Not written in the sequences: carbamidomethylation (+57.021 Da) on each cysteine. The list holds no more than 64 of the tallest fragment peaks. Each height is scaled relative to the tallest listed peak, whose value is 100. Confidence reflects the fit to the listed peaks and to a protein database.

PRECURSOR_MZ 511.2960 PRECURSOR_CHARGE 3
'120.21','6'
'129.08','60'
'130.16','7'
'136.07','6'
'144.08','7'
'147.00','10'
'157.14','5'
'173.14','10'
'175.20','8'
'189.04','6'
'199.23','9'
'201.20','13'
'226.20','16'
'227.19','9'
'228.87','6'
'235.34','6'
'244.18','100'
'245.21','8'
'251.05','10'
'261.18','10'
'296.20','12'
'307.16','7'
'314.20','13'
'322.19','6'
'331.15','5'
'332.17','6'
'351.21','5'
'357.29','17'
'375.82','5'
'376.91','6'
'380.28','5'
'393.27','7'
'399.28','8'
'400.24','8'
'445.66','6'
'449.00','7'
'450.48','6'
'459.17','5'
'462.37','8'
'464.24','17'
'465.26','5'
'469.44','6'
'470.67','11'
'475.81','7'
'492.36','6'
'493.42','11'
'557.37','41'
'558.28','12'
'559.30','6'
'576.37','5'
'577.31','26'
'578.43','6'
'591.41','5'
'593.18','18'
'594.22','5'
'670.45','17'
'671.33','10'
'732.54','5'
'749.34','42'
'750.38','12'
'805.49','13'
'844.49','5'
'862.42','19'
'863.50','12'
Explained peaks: 147.00: y1+ +K | 357.29: y3+ +LP | 557.37: y5+ +SL | 670.45: y6+ +L | 157.14: b2+ +GV | 400.24: b4+ +DK | 749.34: b7+ +SFD | 862.42: b8+ +L | 226.20: y2-H2O+ | 129.08: a2+ or y1-H2O+ | 244.18: y2+ or a3+ | 120.21: F immonium | 558.28: y5+ 13C | 750.38: b7+ 13C | 863.50: b8+ 13C
Match: GVDKSFDLLSLLPK
Assignment confidence: 99%
Modified residues: none | Theoretical neutral mass: 1530.8657 Da | Intensity explained: 49% | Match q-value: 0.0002 | Neutral mass: 1530.866 Da

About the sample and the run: Species: Arabidopsis thaliana. Protein cleavage by trypsin. MS instrument: Orbitrap Fusion. Fragment masses are of low resolution, good to about 0.5 m/z.